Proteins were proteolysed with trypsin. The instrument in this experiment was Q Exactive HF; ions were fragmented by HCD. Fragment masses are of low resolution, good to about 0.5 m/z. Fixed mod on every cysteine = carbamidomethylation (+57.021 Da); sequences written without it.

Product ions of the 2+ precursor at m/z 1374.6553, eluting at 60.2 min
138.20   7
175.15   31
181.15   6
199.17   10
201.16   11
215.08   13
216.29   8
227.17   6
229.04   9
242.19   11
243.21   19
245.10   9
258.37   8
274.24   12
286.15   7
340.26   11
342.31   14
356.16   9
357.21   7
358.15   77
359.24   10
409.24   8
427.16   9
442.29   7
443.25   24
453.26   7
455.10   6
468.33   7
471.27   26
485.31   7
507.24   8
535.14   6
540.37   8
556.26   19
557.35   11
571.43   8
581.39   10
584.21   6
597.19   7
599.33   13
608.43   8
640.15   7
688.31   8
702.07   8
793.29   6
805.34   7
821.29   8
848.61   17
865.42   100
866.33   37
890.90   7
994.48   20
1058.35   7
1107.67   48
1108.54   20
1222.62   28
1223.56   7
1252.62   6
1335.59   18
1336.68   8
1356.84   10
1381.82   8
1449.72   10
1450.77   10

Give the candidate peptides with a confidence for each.
IEDLLQSEENKNLDLEPCTGFQR - 99%

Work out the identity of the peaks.
865.42: y(7)
358.15: b(3)
1107.67: y(9)
866.33: y(7)+i
175.15: y(1)
1222.62: y(10)
471.27: b(4)
443.25: a(4)
1108.54: y(9)+i
994.48: y(8)
243.21: b(2)
1335.59: y(11)
215.08: a(2)
340.26: b(3)-H2O
1450.77: y(12)+i
1449.72: y(12)
359.24: b(3)+i
1336.68: y(11)+i
507.24: y(4)
608.43: y(5)
286.15: y(2)-NH3
1223.56: y(10)+i
453.26: b(4)-H2O

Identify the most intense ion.
That's y(7) at m/z 865.42, in other words the last 7 residues (PCTGFQR), charge 1+.